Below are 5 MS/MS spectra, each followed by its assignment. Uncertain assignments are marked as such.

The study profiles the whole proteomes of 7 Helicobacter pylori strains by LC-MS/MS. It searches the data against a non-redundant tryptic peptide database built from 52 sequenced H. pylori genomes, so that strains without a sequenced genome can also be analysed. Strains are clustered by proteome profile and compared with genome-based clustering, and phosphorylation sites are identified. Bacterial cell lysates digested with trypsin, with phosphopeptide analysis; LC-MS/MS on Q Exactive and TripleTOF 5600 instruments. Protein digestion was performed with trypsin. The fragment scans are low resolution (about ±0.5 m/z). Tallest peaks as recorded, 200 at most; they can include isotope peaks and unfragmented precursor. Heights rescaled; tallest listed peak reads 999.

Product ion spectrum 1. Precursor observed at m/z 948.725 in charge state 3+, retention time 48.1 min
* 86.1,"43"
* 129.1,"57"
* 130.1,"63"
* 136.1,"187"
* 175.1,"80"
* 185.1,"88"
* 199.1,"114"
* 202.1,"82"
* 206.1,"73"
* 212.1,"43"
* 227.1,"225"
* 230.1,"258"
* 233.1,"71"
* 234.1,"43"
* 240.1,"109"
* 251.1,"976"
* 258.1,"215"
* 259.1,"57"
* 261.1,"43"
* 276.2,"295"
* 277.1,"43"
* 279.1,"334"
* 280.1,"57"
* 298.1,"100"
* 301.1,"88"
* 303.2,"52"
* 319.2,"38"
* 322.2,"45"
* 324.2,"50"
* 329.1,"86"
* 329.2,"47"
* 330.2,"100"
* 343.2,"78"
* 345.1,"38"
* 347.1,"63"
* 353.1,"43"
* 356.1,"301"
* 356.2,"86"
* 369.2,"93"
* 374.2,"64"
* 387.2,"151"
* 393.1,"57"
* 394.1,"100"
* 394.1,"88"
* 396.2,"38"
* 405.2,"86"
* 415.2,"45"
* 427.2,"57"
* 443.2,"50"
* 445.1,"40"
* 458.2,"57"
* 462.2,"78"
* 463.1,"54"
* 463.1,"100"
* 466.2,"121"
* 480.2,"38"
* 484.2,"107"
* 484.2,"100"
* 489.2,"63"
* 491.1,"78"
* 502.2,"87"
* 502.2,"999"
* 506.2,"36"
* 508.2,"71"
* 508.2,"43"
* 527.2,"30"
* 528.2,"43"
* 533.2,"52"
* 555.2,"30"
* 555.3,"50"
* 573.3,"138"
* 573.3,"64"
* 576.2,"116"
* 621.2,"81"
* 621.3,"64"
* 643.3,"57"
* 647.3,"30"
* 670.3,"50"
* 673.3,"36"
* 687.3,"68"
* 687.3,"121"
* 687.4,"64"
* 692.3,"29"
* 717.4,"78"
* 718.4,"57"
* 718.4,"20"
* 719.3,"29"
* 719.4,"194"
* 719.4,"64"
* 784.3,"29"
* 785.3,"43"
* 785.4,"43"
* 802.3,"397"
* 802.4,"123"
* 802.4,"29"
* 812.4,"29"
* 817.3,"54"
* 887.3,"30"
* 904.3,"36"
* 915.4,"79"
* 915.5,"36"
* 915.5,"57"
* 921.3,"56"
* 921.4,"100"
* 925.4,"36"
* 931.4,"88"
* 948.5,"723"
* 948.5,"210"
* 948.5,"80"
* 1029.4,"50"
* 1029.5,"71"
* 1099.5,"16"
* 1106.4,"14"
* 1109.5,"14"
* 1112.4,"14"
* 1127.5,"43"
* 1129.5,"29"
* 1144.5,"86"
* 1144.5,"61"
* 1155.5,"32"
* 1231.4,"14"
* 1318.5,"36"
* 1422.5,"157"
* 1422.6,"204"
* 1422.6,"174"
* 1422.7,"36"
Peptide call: unidentified

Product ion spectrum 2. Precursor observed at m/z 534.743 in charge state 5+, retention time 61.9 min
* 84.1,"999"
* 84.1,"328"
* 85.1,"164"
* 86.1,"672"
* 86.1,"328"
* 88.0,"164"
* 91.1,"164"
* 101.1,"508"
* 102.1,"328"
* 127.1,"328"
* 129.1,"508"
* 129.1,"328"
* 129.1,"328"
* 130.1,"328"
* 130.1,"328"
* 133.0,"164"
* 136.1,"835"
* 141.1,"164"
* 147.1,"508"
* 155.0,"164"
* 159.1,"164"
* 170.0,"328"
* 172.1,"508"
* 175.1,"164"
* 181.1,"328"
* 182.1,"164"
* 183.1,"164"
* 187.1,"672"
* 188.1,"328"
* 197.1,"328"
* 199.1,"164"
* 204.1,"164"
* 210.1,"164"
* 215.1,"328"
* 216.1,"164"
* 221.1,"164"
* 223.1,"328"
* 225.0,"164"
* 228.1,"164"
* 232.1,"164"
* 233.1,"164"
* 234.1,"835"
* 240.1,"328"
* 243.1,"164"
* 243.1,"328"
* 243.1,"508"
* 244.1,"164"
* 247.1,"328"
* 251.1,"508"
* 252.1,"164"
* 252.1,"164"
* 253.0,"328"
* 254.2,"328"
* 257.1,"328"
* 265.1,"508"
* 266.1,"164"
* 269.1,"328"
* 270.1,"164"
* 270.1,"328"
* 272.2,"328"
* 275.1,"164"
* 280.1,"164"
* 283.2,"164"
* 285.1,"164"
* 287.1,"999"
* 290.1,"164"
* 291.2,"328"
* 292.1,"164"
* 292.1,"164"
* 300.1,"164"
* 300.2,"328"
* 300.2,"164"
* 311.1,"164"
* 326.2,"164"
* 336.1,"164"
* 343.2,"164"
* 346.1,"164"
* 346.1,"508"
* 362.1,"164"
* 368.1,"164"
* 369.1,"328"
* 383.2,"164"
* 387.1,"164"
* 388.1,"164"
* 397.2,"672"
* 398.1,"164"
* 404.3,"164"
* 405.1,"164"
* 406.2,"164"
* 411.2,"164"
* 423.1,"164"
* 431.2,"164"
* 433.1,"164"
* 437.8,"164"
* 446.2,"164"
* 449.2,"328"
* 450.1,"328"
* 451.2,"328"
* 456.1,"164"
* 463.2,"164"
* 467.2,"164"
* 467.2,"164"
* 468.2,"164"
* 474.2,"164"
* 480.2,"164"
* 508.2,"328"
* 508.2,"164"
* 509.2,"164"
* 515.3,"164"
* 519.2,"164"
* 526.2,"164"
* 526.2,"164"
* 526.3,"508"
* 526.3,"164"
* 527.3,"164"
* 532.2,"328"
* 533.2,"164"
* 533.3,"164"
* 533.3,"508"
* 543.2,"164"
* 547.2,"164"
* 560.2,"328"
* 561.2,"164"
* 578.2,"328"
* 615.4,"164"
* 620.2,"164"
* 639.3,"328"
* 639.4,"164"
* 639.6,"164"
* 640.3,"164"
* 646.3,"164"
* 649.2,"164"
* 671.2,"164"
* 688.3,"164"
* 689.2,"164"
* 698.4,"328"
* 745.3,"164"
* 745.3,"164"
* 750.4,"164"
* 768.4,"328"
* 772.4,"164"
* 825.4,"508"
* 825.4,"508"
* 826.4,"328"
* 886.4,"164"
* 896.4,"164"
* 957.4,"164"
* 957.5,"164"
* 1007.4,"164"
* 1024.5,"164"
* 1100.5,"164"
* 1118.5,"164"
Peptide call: no peptide assigned

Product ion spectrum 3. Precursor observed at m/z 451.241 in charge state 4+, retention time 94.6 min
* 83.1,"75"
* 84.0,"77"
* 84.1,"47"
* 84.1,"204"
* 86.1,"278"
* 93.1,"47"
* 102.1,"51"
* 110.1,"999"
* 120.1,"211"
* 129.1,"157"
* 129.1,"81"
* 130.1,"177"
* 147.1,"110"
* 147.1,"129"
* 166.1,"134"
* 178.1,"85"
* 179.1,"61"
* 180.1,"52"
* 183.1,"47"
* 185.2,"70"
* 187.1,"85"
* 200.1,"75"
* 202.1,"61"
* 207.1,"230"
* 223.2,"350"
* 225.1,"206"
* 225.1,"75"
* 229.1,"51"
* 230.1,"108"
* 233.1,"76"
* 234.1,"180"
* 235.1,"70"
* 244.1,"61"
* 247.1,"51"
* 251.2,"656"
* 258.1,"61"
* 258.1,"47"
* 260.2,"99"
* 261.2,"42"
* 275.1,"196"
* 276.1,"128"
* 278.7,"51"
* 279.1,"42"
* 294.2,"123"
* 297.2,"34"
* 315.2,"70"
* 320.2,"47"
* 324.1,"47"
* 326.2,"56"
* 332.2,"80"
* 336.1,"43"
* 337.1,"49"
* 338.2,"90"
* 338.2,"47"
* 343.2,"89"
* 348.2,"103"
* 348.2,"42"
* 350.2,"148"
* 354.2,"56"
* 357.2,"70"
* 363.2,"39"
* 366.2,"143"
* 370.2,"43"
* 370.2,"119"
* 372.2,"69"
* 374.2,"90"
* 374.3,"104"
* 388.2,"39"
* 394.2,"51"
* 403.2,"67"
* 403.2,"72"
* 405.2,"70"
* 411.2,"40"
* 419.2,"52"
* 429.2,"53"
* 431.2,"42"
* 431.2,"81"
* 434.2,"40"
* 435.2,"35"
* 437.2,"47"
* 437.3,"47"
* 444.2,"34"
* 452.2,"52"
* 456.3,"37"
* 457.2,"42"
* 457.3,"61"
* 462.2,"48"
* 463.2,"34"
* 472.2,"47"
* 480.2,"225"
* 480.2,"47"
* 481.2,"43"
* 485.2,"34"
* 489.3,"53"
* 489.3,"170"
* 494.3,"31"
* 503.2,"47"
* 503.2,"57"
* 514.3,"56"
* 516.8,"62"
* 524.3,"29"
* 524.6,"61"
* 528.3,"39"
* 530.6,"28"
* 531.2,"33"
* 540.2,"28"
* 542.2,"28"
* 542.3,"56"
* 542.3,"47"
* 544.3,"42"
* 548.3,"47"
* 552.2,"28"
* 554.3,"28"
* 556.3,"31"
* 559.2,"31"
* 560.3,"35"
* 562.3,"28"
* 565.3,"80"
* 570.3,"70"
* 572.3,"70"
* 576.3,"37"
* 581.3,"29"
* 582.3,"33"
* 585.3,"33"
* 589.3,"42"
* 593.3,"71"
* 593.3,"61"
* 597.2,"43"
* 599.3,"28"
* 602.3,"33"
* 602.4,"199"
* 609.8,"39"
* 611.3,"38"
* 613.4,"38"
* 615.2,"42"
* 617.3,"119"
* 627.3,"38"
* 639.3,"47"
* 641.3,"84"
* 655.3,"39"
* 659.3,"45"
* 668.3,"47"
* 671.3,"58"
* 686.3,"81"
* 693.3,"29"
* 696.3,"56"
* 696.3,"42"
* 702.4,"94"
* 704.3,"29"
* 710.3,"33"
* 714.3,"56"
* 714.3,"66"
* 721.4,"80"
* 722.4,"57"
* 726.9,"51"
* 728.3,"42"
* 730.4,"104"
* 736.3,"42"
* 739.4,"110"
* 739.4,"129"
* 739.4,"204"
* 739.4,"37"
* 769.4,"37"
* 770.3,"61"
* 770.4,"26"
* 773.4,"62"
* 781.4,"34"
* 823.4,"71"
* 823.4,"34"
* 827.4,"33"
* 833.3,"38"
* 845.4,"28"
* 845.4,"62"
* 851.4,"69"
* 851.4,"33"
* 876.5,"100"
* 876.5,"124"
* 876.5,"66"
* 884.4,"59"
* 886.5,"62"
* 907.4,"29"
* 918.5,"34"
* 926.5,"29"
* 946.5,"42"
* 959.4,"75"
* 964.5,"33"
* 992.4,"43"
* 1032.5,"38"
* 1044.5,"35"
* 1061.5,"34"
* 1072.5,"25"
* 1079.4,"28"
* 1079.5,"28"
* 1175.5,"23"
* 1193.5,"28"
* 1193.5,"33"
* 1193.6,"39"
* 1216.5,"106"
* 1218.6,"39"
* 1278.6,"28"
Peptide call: YSVVGSM(+15.99)QAFKSIGAIK (probable)
Calculated mass: 1800.9444 Da; Backbone bonds with an ion: 7 of 16
Peak assignments:
  86.1 immonium L/I
  120.1 immonium F
  129.1 y1-18
  130.1 y1-17
  147.1 y1
  166.1 y3^2
  223.2 a2
  251.2 b2
  260.2 y2
  350.2 b3
  370.2 y4-18
  388.2 y4
  431.2 b4-18
  593.3 b6

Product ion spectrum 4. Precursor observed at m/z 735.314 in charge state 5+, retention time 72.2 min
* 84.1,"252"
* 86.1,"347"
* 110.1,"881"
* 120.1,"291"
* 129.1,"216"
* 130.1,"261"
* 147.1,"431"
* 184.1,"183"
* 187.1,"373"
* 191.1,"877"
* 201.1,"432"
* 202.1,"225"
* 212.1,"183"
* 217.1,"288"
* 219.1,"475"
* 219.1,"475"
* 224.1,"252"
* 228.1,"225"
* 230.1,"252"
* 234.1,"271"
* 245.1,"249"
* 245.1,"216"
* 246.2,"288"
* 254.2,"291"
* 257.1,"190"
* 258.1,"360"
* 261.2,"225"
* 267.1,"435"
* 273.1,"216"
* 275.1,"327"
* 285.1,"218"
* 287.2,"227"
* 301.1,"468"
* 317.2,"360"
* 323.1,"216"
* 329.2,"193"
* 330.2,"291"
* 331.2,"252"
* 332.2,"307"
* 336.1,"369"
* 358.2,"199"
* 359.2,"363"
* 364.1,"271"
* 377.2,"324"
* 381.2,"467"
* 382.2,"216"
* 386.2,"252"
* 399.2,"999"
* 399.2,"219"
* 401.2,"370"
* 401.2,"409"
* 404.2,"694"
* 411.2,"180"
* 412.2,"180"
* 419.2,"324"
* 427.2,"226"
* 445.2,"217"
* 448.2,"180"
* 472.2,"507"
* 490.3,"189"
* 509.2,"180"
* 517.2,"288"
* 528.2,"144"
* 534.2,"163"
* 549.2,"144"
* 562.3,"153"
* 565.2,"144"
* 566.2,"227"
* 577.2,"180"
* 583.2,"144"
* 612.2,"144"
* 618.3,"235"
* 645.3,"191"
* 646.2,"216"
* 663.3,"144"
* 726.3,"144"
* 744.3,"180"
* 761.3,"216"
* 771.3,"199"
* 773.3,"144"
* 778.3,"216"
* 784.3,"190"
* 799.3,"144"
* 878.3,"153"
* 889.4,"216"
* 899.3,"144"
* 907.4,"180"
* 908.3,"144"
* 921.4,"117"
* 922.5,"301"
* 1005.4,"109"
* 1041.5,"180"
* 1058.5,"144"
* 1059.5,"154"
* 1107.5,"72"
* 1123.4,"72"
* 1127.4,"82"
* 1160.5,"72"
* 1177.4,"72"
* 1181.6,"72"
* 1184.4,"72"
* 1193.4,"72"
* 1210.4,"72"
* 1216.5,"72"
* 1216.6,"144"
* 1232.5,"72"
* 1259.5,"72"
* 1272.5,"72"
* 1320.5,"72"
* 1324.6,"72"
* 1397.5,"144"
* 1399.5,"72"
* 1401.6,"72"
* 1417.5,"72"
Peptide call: NFHYTDENGNGTTINC(+57.02)GGSTNSDGTHSSNGTNTLK (possible) or NFHYTDENGNGTTINC(+57.02)GGSTNSNGTHSSN(+0.98)GTNTLK (unlikely) or NFHYTDENGNGTTINC(+57.02)GGSTNSN(+0.98)GTHSSNGTNTLK (unlikely)
Peak assignments (first sequence):
  86.1 immonium L/I
  110.1 immonium H
  120.1 immonium F
  129.1 y1-18
  130.1 y1-17
  147.1 y1
  234.1 a2
  245.1 b2-17
  317.2 y6^2
  332.2 b5^2
  381.2 b3-18
  399.2 b3
  562.3 b4
  645.3 b5-18
  646.2 b5-17
  663.3 b5
  726.3 b13^2
  761.3 b6-17
  778.3 b6
  889.4 y18^2 or b7-18
  907.4 b7
  921.4 y9
  1041.5 y10-17
  1058.5 y10
  1216.6 y12
  1401.6 y14-17

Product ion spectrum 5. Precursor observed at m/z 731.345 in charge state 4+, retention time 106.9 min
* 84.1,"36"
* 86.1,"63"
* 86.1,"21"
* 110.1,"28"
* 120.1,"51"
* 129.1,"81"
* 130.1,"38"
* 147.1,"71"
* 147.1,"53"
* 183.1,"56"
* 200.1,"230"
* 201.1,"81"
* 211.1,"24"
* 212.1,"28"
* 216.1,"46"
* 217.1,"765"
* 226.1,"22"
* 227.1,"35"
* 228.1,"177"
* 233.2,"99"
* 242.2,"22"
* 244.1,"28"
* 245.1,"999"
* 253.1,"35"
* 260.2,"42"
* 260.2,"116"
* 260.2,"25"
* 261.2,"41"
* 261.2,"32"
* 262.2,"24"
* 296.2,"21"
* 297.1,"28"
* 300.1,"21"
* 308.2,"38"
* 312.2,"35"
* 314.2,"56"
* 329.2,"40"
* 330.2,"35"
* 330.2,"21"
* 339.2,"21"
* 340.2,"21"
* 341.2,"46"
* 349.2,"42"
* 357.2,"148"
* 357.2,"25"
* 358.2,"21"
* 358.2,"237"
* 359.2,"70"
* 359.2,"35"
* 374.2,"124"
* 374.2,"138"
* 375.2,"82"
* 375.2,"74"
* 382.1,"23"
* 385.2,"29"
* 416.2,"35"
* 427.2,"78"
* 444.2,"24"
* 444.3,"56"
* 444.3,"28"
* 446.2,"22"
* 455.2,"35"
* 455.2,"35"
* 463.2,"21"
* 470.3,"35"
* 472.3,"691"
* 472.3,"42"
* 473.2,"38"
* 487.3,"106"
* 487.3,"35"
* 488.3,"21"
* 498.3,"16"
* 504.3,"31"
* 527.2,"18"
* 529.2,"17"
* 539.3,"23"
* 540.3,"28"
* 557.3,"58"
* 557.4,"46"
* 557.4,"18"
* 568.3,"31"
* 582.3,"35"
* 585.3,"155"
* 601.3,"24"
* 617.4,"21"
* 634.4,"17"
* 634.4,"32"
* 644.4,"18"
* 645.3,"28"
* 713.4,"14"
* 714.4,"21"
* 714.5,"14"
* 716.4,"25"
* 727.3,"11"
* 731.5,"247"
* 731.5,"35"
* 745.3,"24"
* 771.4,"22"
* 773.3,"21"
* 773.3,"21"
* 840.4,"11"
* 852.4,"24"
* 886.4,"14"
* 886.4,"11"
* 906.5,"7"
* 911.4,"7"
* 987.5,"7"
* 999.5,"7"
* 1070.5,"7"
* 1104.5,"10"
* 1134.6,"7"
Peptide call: QAC(+57.02)GLSVEKNNMVSLFETLENFDFK isolated at M+2 (unlikely) or QAC(+57.02)GLSVEKNN(+0.98)MVSLFETLENFDFK isolated at M+1 (unlikely) or QAC(+57.02)GLSVEKN(+0.98)NMVSLFETLENFDFK isolated at M+1 (unlikely) or APNHPKKEESPQENAQEEM(+15.99)IEETIK (unlikely)
Peak assignments (first sequence):
  86.1 immonium L/I
  120.1 immonium F
  129.1 y1-18
  147.1 y1
  200.1 b2
  487.3 b9^2
  617.4 b6